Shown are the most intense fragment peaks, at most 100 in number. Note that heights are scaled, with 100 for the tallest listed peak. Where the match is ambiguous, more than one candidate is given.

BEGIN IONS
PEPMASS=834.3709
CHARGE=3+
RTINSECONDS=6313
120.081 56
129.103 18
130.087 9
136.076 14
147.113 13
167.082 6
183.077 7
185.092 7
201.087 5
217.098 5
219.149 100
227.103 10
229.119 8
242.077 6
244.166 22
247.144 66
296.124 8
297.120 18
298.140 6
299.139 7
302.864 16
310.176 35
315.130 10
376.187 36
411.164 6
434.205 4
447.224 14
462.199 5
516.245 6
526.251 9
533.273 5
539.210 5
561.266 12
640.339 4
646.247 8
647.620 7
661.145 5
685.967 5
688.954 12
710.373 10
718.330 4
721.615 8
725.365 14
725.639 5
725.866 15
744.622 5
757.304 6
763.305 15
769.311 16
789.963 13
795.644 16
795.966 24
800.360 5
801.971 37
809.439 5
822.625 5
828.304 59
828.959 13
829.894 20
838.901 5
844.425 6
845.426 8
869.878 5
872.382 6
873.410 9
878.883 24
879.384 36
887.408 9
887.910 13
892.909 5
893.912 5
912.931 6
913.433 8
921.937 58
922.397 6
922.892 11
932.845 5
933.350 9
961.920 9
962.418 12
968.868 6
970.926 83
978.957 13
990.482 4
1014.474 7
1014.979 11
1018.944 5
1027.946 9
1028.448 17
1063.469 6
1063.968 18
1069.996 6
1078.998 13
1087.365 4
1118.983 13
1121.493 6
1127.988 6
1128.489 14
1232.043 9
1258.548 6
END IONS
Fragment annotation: [(147.11, "y1"), (244.17, "y2"), (411.16, "y3"), (800.36, "y6"), (1121.49, "y9"), (1258.55, "y10"), (878.88, "y15++"), (922.40, "y16++"), (970.93, "y17++"), (1027.95, "y18++"), (1063.47, "y19++"), (1127.99, "y20++"), (247.14, "b2"), (376.19, "b3"), (447.22, "b4"), (561.27, "b5"), (129.10, "y1-H2O"), (130.09, "y1-NH3"), (829.89, "y15-H3PO4++"), (869.88, "y15-H2O++"), (873.41, "y16-H3PO4++"), (921.94, "y17-H3PO4++"), (961.92, "y17-H2O++"), (962.42, "y17-NH3++"), (978.96, "y18-H3PO4++"), (1018.94, "y18-H2O++"), (1014.47, "y19-H3PO4++"), (1079.00, "y20-H3PO4++"), (1118.98, "y20-H2O++"), (219.15, "a2"), (533.27, "a5"), (167.08, "internal PS-H2O"), (183.08, "internal EA-H2O"), (185.09, "internal PS"), (201.09, "internal EA"), (229.12, "internal VE"), (297.12, "internal EAN-H2O"), (315.13, "internal EAN"), (120.08, "imm. F"), (879.38, "y15++ M+1"), (922.89, "y16++ M+1"), (1014.98, "y19-H3PO4++ M+1"), (1028.45, "y18++ M+1"), (1128.49, "y20++ M+1")]
Plausible peptides:
1. FVEANPSPDASQHSSFFIES[Phospho]PK (confident, 98%)
Modifications: phosphorylation on S20; Chemical formula: C109H158N27O39P; Matched intensity: 59%; Cleavages seen: 12 of 21; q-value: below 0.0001; Protein's organism: Homo sapiens; Neutral mass: 2500.091 Da; Order not shown by the fragments: F1-V2, P8-Q12, S14-F16, F17-E19

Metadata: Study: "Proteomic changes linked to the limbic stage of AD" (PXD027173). The sample was prepared from Homo sapiens. Protein cleavage by trypsin. MS instrument: Q Exactive HF | fragmentation: HCD.